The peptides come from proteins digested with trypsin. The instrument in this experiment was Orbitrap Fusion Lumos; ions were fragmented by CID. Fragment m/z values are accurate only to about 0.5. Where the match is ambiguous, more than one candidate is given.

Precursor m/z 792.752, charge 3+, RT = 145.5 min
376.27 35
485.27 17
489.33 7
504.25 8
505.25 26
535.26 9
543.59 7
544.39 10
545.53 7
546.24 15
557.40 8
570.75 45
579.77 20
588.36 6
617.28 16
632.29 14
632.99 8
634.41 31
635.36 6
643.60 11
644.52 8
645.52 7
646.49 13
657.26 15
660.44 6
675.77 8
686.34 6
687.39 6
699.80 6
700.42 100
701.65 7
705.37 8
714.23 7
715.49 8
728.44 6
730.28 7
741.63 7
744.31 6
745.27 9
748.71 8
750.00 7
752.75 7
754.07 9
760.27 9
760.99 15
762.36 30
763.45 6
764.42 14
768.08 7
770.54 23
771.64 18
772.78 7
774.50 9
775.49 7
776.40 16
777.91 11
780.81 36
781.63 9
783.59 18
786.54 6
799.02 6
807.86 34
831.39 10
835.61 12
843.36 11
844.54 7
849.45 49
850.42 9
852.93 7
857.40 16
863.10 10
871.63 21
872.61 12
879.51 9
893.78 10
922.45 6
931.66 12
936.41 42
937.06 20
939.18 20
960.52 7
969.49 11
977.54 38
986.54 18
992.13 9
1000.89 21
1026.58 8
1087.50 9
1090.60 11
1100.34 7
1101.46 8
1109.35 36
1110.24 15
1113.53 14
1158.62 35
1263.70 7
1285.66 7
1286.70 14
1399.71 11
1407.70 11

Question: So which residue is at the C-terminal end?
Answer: Lysine, written K.

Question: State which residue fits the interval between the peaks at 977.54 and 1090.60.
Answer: The separation is 113.06, consistent with leucine or isoleucine (L/I) at residue mass 113.08.

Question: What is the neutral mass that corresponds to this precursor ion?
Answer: Take the m/z, subtract 1.00728, multiply what remains by 3, and you get 2375.234 Da.

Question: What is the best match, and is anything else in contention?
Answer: {"[TMT6plex]-C[Carbamidomethyl]GPISIETAQLQSQEEK[TMT6plex]": 0.99}

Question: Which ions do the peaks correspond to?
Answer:
700.42	b11²⁺
849.45	y5
570.75	b9-H2O²⁺
936.41	b15²⁺
977.54	y6
376.27	y1
1158.62	b9
807.86	b13²⁺
634.41	y3
762.36	y4
505.25	y2
579.77	b9²⁺
986.54	b7
857.40	b6
617.28	y3-NH3
657.26	b4
1286.70	b10
764.42	b12²⁺
1399.71	b11
1090.60	y7
831.39	y5-H2O
863.10	b14-H2O²⁺
544.39	b8²⁺ or b3
992.13	b16-H2O²⁺
1087.50	b8
850.42	y5 13C
760.27	y11²⁺
535.26	b8-H2O²⁺
960.52	y6-NH3
489.33	y6²⁺
635.36	y3 13C
799.02	b13-H2O²⁺
763.45	y4 13C

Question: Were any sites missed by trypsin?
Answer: No, none.